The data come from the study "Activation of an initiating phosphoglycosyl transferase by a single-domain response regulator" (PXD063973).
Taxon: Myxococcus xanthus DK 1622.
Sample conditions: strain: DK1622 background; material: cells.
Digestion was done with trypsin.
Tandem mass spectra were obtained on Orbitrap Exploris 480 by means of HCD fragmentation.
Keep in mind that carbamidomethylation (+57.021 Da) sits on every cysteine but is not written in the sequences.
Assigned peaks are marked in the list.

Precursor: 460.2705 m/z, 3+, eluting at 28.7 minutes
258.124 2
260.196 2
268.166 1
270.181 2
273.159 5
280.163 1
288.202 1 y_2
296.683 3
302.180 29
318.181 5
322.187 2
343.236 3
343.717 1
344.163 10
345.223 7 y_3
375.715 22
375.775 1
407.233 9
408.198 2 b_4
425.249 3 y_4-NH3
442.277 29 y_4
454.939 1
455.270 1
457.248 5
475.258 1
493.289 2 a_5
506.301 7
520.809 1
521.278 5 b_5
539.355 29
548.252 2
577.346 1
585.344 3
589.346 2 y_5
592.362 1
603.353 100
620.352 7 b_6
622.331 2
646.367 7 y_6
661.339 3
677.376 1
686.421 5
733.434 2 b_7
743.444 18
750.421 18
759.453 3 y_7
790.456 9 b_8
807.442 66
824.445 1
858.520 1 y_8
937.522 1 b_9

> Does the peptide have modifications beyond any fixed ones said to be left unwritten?
No, nothing to report.

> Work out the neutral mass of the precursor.
First m/z − 1.00728, then × 3: 1377.790 Da.

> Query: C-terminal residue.
That is arginine (R).

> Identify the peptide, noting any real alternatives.
1. AQAHLVLGFPGIR	confident, 99%

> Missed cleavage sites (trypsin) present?
Count: 0.

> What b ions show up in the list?
b4, b5, b6, b7, b8 and b9.

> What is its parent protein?
Peptidase, M16 (Pitrilysin) family (MXAN_1141, Q1DD72), residues 764 to 776.